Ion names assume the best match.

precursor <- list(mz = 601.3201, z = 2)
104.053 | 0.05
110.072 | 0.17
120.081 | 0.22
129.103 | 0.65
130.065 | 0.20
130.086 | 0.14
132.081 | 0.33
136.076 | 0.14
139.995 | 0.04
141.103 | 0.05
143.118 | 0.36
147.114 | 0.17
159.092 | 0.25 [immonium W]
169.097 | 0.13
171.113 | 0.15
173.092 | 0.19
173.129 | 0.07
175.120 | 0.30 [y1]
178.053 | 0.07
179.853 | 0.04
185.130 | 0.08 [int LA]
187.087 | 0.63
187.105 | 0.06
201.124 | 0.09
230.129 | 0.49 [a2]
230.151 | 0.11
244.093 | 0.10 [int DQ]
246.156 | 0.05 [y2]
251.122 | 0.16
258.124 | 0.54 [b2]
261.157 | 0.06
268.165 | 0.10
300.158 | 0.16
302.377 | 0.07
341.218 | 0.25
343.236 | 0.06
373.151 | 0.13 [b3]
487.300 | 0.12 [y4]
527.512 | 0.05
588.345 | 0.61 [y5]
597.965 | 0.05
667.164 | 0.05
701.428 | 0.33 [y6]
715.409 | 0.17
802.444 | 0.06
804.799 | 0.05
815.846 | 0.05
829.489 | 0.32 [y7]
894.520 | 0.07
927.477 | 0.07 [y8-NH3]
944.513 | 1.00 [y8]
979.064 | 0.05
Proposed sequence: AWDQITQLAR
Confidence: firm
Alternative assignments: none close
Mods: none; Molecular formula: C53H84N16O16; Calculated mass: 1200.6251 Da; Error: +0.4 ppm; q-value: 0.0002; Neutral mass: 1200.626 Da

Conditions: Digestion: trypsin. The peptides were measured on Orbitrap Fusion. Peaks come from MaxQuant's processed lists, in which most multiply charged fragments are given as 1+.